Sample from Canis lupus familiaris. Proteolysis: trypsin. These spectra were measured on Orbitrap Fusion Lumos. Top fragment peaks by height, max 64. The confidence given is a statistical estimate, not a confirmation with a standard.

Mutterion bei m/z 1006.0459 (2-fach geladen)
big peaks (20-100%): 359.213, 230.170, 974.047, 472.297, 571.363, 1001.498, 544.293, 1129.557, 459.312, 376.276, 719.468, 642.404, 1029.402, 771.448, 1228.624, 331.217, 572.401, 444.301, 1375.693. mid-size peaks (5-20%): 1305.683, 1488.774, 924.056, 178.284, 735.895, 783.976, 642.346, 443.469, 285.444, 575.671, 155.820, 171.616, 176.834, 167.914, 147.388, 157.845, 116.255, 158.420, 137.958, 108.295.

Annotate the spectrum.
376.28: y(1) +K[TMT6plex]
359.21: b(1) +[TMT6plex]-E
472.30: b(2) +I
571.36: b(3) +V
642.40: b(4) +A
771.45: b(5) +E
1001.50: b(7) +DD
1129.56: b(8) +Q
1228.62: b(9) +V
1375.69: b(10) +F
1488.77: b(11) +L
459.31: y(2)-CH4SO
572.40: y(3)-CH4SO
719.47: y(4)-CH4SO
1305.68: y(9)-CH4SO
331.22: a(1)
444.30: a(2)
974.05: parent-CH4SO++
230.17: intact tag

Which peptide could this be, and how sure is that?
[TMT6plex]-EIVAEDDQVFLM[Oxidation]K[TMT6plex] [99%]

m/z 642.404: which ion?
The annotation at m/z 642.404 is b(4), which stands for the first 4 residues (EIVA), charge 1+.

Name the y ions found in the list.
y1.

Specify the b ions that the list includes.
b1, b2, b3, b4, b5, b7, b8, b9, b10 and b11.